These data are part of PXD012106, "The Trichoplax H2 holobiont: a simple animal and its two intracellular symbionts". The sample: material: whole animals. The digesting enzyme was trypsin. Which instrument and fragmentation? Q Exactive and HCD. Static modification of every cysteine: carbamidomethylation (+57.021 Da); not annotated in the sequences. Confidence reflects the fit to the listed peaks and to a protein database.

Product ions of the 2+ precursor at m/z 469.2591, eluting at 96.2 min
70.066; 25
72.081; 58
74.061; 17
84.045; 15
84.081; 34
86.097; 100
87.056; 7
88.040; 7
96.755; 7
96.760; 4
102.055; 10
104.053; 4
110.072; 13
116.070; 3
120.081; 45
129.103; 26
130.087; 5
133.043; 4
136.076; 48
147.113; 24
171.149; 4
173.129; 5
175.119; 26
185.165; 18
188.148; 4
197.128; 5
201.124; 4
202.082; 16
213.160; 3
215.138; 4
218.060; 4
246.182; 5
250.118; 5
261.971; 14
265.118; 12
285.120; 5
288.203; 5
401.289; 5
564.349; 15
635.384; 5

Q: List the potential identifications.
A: SNTAYILR (prob. 0.99)

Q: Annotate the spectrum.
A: 74.061 is imm(T), 86.097 is imm(L/I), 87.056 is imm(N), 136.076 is imm(Y), 175.119 is y1, 202.082 is b2, 285.120 is b3-H2O, 288.203 is y2, 401.289 is y3, 564.349 is y4, 635.384 is y5

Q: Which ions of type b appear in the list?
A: b2.

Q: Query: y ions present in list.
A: y1, y2, y3, y4 and y5.

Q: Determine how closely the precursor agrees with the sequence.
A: The calculated m/z equals 469.2587; accordingly, the error equals +0.8 ppm.

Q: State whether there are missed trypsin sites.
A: Zero missed sites.